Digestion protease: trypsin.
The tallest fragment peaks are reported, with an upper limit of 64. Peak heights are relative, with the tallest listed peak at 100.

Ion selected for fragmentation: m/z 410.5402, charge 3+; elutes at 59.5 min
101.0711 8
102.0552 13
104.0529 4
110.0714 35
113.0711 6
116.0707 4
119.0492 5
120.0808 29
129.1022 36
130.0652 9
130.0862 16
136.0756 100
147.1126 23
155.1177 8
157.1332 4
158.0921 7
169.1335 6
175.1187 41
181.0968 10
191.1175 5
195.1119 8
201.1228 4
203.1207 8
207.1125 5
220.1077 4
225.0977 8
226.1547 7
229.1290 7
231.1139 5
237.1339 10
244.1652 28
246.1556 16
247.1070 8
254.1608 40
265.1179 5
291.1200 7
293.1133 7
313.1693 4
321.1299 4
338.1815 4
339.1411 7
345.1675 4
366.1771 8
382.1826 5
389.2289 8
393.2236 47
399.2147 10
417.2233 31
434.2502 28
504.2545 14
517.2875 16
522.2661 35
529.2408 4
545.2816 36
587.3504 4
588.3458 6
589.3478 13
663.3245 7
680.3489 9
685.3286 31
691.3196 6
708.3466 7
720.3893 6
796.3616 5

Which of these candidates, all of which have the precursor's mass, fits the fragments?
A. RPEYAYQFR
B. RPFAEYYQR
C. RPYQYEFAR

Answer: C, RPYQYEFAR. In terms of matched b and y ions, the counts are 2 for A, 2 for B and 9 for C.

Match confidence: 99%
Peaks accounted for: 101.0711 [imm(Q)], 102.0552 [imm(E)], 120.0808 [imm(F)], 136.0756 [imm(Y)], 158.0921 [y1-NH3], 175.1187 [y1], 229.1290 [y2-NH3], 237.1339 [b2-NH3], 246.1556 [y2], 254.1608 [b2], 265.1179 [int. YE-CO], 293.1133 [int. YE], 389.2289 [a3], 393.2236 [y3], 399.2147 [b3-H2O], 417.2233 [b3], 504.2545 [y4-H2O], 517.2875 [a4], 522.2661 [y4], 545.2816 [b4], 680.3489 [a5], 685.3286 [y5], 691.3196 [b5-NH3], 708.3466 [b5], 796.3616 [y6-NH3]